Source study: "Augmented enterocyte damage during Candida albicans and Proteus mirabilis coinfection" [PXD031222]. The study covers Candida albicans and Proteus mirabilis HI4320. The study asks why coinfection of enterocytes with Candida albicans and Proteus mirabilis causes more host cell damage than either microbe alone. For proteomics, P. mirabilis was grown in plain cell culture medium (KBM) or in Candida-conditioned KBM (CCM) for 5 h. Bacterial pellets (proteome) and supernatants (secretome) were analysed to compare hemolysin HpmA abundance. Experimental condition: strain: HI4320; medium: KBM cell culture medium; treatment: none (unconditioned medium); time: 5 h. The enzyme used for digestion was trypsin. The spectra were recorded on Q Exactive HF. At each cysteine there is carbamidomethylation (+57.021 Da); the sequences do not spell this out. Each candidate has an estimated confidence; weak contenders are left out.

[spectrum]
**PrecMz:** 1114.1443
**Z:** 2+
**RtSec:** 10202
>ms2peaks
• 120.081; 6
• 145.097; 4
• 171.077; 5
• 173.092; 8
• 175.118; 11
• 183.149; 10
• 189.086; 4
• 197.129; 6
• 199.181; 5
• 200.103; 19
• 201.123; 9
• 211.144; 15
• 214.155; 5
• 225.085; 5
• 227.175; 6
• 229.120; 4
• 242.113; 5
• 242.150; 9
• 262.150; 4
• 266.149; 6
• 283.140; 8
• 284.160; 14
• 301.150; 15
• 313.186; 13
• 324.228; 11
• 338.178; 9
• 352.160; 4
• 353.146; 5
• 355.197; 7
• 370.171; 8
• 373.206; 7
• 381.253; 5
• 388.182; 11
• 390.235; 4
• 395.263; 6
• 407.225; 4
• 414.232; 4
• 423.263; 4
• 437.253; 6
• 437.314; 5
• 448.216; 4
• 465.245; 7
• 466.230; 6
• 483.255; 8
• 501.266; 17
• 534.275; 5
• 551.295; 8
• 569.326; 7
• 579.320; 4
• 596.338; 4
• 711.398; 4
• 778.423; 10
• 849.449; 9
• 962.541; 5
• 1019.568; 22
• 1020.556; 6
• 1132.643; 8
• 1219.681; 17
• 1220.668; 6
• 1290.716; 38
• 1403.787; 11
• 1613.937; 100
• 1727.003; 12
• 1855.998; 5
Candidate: LSTAQLPLIASLGIANINVYR
Confidence in the match: 0.99
Chemical formula: C101H171N27O29 | Theoretical neutral mass: 2226.2736 Da | Matched intensity: 81% | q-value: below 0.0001 | Observed mass: 2226.274 Da | Residues whose order the peaks leave open: L1-S2, T3-A4, N16-I17
Assignments:
- 145.097: internal TA-CO
- 171.077: internal ST-H2O
- 173.092: internal TA
- 175.118: y1
- 183.149: internal LP-CO
- 189.086: internal ST
- 199.181: internal LI-CO
- 200.103: internal AQ
- 201.123: b2
- 211.144: internal LP
- 214.155: internal QL-CO
- 227.175: internal LI
- 242.150: internal QL
- 283.140: internal TAQ-H2O
- 284.160: b3-H2O
- 301.150: internal TAQ
- 313.186: internal AQL
- 324.228: internal LPL
- 338.178: y2
- 355.197: b4-H2O
- 373.206: b4
- 388.182: internal STAQ
- 395.263: internal PLIA
- 414.232: internal TAQL
- 437.253: y3
- 437.314: internal LPLI
- 483.255: b5-H2O
- 501.266: b5
- 534.275: y4-NH3
- 551.295: y4
- 596.338: b6-H2O
- 711.398: b7
- 778.423: y6
- 849.449: y7
- 962.541: y8
- 1019.568: y9
- 1132.643: y10
- 1219.681: y11
- 1290.716: y12
- 1403.787: y13
- 1613.937: y15
- 1727.003: y16